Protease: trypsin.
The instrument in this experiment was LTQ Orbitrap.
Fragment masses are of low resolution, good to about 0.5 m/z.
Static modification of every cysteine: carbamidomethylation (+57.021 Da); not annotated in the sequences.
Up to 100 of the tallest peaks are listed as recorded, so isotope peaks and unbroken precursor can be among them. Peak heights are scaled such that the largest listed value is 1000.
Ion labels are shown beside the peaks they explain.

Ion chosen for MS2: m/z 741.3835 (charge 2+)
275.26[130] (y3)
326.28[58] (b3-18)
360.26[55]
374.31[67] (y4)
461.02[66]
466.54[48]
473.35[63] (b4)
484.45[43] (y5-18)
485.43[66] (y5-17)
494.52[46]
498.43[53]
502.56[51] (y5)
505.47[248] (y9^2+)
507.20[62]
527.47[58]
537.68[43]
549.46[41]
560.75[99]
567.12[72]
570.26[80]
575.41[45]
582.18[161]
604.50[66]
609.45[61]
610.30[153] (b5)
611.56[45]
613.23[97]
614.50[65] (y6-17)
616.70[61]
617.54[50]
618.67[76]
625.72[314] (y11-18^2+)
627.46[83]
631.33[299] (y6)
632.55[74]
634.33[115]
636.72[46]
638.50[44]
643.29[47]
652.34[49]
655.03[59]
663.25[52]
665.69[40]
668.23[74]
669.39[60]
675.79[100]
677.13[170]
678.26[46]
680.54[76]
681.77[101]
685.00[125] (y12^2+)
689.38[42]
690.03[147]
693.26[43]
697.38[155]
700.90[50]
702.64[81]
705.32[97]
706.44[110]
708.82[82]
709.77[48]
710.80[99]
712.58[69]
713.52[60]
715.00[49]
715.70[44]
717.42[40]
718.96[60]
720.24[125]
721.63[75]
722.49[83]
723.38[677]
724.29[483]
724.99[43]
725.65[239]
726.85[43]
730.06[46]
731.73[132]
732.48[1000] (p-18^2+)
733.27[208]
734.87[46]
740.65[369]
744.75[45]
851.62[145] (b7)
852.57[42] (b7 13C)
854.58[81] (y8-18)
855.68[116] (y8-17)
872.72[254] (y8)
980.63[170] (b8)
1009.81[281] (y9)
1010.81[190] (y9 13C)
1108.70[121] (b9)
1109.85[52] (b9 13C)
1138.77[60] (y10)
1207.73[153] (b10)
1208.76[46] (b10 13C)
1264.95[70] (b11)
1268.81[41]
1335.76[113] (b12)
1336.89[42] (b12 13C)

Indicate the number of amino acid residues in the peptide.
13 amino acid residues.

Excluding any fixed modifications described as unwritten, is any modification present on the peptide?
No.

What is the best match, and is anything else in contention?
LTEEHQIEQVGAK - 0.99

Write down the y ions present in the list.
y3, y4, y5, y6, y8, y9, y10 and y12.

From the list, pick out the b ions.
b4, b5, b7, b8, b9, b10, b11 and b12.

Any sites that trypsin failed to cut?
Zero missed sites.

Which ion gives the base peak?
The peak at m/z 732.48 comes from p-18^2+, that is, the whole peptide after loss of water.